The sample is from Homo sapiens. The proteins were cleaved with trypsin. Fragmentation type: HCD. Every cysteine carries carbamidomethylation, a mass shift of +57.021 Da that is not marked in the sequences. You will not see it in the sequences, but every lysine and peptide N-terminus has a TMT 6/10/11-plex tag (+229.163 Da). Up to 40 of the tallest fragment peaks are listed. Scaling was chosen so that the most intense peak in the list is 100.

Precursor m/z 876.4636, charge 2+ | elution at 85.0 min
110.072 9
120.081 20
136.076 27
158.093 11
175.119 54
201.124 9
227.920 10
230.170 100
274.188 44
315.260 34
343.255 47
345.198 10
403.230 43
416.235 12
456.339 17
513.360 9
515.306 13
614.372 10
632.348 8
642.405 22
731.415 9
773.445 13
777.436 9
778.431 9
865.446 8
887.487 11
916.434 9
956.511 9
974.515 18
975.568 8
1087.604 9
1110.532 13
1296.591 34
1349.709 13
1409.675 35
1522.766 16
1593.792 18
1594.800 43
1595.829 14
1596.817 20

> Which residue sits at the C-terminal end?
The residue is arginine (R).

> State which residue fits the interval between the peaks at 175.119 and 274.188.
That is a gap of 99.069, so it matches valine (V) (residue mass 99.068).

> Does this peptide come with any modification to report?
No, none.

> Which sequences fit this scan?
LIGEMNSLFDEVR
ID confidence: firm

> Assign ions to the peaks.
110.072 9 none
120.081 20 imm. F
136.076 27 none
158.093 11 y1-NH3
175.119 54 y1
201.124 9 internal-SL
227.920 10 none
230.170 100 intact tag
274.188 44 y2
315.260 34 a1
343.255 47 b1
345.198 10 none
403.230 43 y3
416.235 12 none
456.339 17 b2
513.360 9 b3
515.306 13 none
614.372 10 none
632.348 8 none
642.405 22 b4
731.415 9 none
773.445 13 b5
777.436 9 none
778.431 9 none
865.446 8 y7
887.487 11 b6
916.434 9 none
956.511 9 b7-H2O
974.515 18 b7
975.568 8 none
1087.604 9 b8
1110.532 13 y9
1296.591 34 y11
1349.709 13 b10
1409.675 35 y12
1522.766 16 none
1593.792 18 none
1594.800 43 none
1595.829 14 none
1596.817 20 none

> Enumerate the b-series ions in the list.
b1, b2, b3, b4, b5, b6, b7, b8 and b10.

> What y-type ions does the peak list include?
y1, y2, y3, y7, y9, y11 and y12.